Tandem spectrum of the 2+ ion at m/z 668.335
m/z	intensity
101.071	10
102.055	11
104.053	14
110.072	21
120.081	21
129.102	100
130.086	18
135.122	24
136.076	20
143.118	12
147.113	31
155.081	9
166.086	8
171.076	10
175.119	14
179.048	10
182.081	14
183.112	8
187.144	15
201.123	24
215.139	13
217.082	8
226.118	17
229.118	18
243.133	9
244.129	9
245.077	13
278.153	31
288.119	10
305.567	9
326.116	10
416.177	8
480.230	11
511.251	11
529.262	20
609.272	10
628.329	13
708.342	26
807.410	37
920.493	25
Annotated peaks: 129.102 y1-H2O | 807.410 y7 | 278.153 y2 | 147.113 y1 | 708.342 y6 | 920.493 y8 | 529.262 b5 | 130.086 y1-NH3 | 104.053 imm. M | 628.329 b6 | 102.055 imm. E | 480.230 y4 | 511.251 b5-H2O | 609.272 y5 | 416.177 b4
Interpretation: DGDKLVVECVMK
P(correct): 99%
Modified residues: none
Molecular formula: C56H98N14O19S2
Calculated mass: 1334.6574 Da
Bond coverage: 7 of 11
Protein's organism: Mus musculus
Precursor neutral mass: 1334.655 Da
Residues the ladder does not order: D1-K4, C9-V10

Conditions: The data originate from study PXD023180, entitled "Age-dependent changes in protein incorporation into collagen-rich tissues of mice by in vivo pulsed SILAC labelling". Sample: Mus musculus. Bone/cartilage: DTT/IAA, 4 M GuHCl, trypsin; plasma and cryomilled skin: urea/SDS extraction, methanol/chloroform precipitation, trypsin; C18 SPE. Nano-LC (50 cm EASY-Spray, 60 min gradient) on Orbitrap Fusion Lumos or Q Exactive HF. Sample details: treatment: pulsed SILAC heavy lysine diet. Digestion protease: trypsin. The spectra were recorded with HCD fragmentation.